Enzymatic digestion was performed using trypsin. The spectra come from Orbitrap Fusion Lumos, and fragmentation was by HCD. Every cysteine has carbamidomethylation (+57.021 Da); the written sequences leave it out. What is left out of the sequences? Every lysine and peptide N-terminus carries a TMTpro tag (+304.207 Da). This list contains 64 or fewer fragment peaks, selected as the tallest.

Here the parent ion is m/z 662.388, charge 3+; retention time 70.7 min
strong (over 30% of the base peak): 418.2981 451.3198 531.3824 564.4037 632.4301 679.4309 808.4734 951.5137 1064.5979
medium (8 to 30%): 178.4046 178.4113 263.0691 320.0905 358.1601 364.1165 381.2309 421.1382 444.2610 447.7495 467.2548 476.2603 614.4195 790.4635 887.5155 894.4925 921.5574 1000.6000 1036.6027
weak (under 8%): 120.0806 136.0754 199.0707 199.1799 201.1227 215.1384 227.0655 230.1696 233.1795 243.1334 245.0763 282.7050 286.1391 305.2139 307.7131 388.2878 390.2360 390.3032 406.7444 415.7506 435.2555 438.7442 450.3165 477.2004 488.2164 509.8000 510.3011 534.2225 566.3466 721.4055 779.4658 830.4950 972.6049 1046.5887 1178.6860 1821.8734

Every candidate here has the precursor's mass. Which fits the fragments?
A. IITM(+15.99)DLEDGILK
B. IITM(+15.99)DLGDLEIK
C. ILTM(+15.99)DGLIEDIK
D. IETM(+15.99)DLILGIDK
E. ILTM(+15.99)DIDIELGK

C, which is ILTM(+15.99)DGLIEDIK.

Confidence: near certain, 99%
Fragment matches: 451.3198 y1 | 951.5137 b6 | 808.4734 y4 | 679.4309 y3 | 531.3824 b2 | 564.4037 y2 | 1064.5979 b7 | 418.2981 b1 | 632.4301 b3 | 614.4195 b3-H2O | 887.5155 b6-CH4SO | 921.5574 y5 | 1036.6027 a7 | 790.4635 y4-H2O | 263.0691 internal-M(+15.99)D | 364.1165 internal-TM(+15.99)D | 1000.6000 b7-CH4SO | 358.1601 internal-IED | 894.4925 b5 | 320.0905 internal-M(+15.99)DG | 421.1382 internal-TM(+15.99)DG | 243.1334 internal-IE | 305.2139 cleaved tag | 779.4658 b4 | 215.1384 internal-LT | 390.3032 a1 | 830.4950 b5-CH4SO | 227.0655 internal-ED-H2O | 477.2004 internal-LTM(+15.99)D | 245.0763 internal-ED | 286.1391 internal-DGL | 1046.5887 b7-H2O | 282.7050 y2++